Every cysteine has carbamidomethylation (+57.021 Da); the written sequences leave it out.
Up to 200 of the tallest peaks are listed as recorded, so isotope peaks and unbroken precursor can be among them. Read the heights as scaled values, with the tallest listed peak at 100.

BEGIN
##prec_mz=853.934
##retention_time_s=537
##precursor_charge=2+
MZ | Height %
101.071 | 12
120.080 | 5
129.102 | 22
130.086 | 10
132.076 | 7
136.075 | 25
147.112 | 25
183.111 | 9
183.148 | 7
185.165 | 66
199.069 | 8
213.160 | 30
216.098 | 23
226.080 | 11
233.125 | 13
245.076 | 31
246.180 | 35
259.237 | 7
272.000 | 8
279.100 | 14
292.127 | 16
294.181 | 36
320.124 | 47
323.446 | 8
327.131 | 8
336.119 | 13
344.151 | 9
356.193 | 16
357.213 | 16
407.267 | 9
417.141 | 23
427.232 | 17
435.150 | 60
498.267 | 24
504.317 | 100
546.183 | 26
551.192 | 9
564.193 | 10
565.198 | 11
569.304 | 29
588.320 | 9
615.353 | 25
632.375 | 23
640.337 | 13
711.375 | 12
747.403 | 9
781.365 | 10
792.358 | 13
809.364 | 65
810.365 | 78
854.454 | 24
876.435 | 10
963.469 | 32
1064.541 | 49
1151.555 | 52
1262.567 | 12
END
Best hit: LVTNQSTSEDQPLFK - high
Elemental formula: C74H119N19O27 | Theoretical neutral mass: 1705.8523 Da | Matched intensity: 36% | Backbone bonds with an ion: 10 of 14 | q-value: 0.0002
Ion assignments: 504.317 [y(4)]; 185.165 [a(2)]; 1151.555 [y(10)]; 294.181 [y(2)]; 963.469 [y(8)]; 213.160 [b(2)]; 147.112 [y(1)]; 615.353 [y(5)-NH3]; 632.375 [y(5)]; 129.102 [y(1)-H2O]; 101.071 [Imm-Q]; 130.086 [y(1)-NH3]; 876.435 [y(7)]; 407.267 [y(3)]; 747.403 [y(6)]; 120.080 [Imm-F]

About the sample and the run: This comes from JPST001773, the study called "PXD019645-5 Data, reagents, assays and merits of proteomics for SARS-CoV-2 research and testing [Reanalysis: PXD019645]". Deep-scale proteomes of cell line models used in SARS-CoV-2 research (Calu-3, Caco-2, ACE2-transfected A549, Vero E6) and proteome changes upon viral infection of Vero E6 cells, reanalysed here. Digest: trypsin. Source instrument: Orbitrap Fusion Lumos.